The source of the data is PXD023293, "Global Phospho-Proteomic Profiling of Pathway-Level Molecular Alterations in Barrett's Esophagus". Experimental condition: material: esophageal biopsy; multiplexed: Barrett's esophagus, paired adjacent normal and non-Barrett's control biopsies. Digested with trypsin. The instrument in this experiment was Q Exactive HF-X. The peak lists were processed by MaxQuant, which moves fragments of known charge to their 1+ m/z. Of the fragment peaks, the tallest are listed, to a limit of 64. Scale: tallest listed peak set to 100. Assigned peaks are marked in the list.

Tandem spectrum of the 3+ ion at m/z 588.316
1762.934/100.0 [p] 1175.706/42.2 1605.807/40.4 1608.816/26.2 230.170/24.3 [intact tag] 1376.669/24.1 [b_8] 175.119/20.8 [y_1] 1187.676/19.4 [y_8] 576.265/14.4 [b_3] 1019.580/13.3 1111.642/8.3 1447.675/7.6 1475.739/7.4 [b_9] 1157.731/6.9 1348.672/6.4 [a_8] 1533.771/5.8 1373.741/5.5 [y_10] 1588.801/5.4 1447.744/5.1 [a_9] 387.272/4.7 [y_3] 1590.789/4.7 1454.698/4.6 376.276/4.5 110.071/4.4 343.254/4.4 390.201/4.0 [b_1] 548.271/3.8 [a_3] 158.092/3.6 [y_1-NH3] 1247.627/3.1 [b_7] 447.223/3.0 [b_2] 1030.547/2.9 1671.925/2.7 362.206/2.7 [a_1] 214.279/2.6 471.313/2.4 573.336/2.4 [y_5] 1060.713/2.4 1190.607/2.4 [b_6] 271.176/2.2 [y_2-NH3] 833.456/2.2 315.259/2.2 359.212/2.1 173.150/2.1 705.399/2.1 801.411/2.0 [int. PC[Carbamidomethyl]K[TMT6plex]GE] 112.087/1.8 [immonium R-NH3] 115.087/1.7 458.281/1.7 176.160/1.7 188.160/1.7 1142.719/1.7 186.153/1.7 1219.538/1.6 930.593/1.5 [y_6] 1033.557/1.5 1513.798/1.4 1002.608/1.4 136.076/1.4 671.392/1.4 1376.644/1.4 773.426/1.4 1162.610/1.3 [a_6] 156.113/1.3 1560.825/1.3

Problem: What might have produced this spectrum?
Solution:
  [TMT6plex]-C[Carbamidomethyl]GEPC[Carbamidomethyl]K[TMT6plex]GEVLR | 99%

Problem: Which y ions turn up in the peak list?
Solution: y1, y3, y5, y6, y8 and y10.

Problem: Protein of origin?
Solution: Actin-binding LIM protein 1 (ABLIM1, O14639), residues 102 to 112.

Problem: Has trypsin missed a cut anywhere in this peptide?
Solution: The chain stayed uncut after K6, which makes 1.